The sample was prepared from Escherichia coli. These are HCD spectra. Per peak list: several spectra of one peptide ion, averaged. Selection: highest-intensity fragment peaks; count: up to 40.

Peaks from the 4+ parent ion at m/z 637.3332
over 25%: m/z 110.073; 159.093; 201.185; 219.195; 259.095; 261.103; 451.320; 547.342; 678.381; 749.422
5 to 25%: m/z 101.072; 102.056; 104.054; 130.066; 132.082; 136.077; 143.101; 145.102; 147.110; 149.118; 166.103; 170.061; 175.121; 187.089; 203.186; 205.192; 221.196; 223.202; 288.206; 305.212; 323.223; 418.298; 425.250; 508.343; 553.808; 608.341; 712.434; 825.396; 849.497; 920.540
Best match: [+304.2054]-IEMAWQETFWAHGFGK[+304.2054]
Certainty: 99%
Modifications: an iTRAQ 8-plex tag on the N-terminus and an iTRAQ 8-plex tag on K16; Elemental formula: C106[13C]14H172N28[15N]2O29S; Monoisotopic mass: 2545.3038 Da; Intensity explained: 57%; From protein: Protein YjdN (yjdN, P16681); Protein positions: 112-127; Order not shown by the fragments: W5-F9, G13-F14
Fragment ions: 101.072 is imm(Q), 102.056 is imm(E), 104.054 is imm(M), 110.073 is imm(H), 159.093 is imm(W), 305.212 is cleaved tag, 418.298 is b1, 425.250 is y5²⁺, 451.320 is y1, 508.343 is y2, 547.342 is b2, 553.808 is y7²⁺, 678.381 is b3, 712.434 is y4, 749.422 is b4, 849.497 is y5, 920.540 is y6